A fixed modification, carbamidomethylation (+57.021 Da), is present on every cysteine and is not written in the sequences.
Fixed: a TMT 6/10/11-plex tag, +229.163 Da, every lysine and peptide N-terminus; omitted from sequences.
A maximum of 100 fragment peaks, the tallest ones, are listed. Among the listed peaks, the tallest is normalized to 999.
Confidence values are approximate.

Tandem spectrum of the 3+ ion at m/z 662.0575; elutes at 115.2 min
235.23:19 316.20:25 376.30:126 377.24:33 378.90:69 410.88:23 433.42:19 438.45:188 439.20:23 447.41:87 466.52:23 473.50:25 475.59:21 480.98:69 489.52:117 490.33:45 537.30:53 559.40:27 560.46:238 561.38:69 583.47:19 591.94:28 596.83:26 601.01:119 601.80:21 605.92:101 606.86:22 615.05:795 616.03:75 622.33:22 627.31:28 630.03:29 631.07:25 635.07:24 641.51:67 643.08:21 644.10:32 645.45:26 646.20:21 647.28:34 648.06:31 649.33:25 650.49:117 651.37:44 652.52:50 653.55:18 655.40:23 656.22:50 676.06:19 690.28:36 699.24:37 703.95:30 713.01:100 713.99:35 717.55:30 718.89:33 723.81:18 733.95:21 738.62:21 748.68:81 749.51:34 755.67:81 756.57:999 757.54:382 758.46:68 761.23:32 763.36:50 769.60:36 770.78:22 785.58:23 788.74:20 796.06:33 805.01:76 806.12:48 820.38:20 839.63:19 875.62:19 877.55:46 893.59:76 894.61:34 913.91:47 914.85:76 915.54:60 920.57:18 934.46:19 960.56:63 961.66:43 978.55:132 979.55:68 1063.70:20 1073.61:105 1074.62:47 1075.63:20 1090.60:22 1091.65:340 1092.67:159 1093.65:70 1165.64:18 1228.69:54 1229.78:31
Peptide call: GSFEIGGTIHPVAIK, probability 99%
Modified residues: only the fixed ones
Chemical formula: C86[13C]8H152N20[15N]2O24
Precursor error: -2.6 ppm
Explained intensity: 65%
Source protein: Glycerol-3-phosphate acyltransferase 3 (GPAT3, Q53EU6)
Species: Homo sapiens
Observed mass: 1983.151 Da
Order not shown by the fragments: G1-E4, I5-G7, P11-V12
Identified fragments: y1 at 376.30; y2 at 489.52; y3 at 560.46; y5 at 756.57; y6 at 893.59; y6++ at 447.41; b4 at 650.49; b7 at 877.55; b8 at 978.55; b9 at 1091.65; b10 at 1228.69; b10++ at 615.05; b12++ at 713.01; b13++ at 748.68; b14++ at 805.01; y4-H2O at 641.51; b8-H2O at 960.56; b9-H2O at 1073.61; b10-H2O++ at 605.92; y1 isotope at 377.24; y2 isotope at 490.33; y3 isotope at 561.38; b4 isotope at 651.37; y5 isotope at 757.54; y6 isotope at 894.61; b8-H2O isotope at 961.66; b8 isotope at 979.55; b9-H2O isotope at 1074.62; b9 isotope at 1092.67; b10 isotope at 1229.78

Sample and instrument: Organism of origin: Homo sapiens. Proximity-labeling proteomics compared the interaction partners of the closely related G protein subunits Gαi1 and Gαi2 to explain why Gαi1 engages targets such as PDZ-RhoGEF more strongly. Labeled proteins were digested on bead, multiplexed with TMT 11-plex and fractionated, so each run mixes all conditions. Protease for the digest: trypsin. The measurements used Orbitrap Fusion as the mass spectrometer and CID for fragmentation. MS2 resolution: low (0.5 m/z tolerance).